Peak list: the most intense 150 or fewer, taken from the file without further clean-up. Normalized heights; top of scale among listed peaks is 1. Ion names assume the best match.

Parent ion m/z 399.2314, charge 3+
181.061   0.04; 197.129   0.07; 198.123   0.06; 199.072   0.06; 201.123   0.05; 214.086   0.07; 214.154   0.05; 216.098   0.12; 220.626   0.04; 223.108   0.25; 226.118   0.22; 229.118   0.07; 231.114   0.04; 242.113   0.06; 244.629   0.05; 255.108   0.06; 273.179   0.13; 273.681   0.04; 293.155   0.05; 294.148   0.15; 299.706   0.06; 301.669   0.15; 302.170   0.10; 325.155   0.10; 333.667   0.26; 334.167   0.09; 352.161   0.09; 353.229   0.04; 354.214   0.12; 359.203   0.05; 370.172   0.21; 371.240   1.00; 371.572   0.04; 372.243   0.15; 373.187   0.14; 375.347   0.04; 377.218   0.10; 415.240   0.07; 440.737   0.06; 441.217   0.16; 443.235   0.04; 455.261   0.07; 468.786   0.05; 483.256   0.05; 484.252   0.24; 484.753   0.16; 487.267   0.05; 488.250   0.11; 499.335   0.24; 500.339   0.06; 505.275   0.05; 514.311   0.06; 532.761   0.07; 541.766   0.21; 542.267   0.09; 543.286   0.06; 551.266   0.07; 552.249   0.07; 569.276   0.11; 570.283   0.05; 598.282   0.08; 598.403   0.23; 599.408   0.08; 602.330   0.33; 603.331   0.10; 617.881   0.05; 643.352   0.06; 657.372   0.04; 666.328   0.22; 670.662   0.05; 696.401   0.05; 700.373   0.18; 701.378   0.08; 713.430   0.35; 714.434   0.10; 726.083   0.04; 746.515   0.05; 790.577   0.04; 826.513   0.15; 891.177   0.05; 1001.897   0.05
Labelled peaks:
371.240: y3
499.335: y4
598.403: y5
299.706: y5 2+
713.430: y6
826.513: y7
242.113: b3
370.172: b4
483.256: b5
598.282: b6
353.229: y3-H2O
354.214: y3-NH3
696.401: y6-NH3
468.786: y8-H2O 2+
352.161: b4-H2O
455.261: a5
372.243: y3 iso1
500.339: y4 iso1
599.408: y5 iso1
714.434: y6 iso1
Matches:
#1 PGSQIDVKPVR | 99%
Molecular formula: C52H90N16O16; Calculated monoisotopic mass: 1194.6721 Da; Share of listed intensity explained: 36%; Backbone bonds with an ion: 6 of 10; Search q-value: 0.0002; Source protein: 30S ribosomal protein S1 (rpsA, Q8KFN4); Location: 123-133; Species: Chlorobaculum tepidum; Observed mass: 1194.672 Da; Specificity: one end was not made by the enzyme; Order not fixed by the main ion series: P1-S3, P9-R11

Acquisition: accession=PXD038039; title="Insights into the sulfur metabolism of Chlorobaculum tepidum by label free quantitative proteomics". The sample is from Chlorobaculum tepidum TLS. Experimental condition: material: whole cell lysate; time: 40 hours post incubation. Protease used: trypsin. Fragment ions were generated by HCD.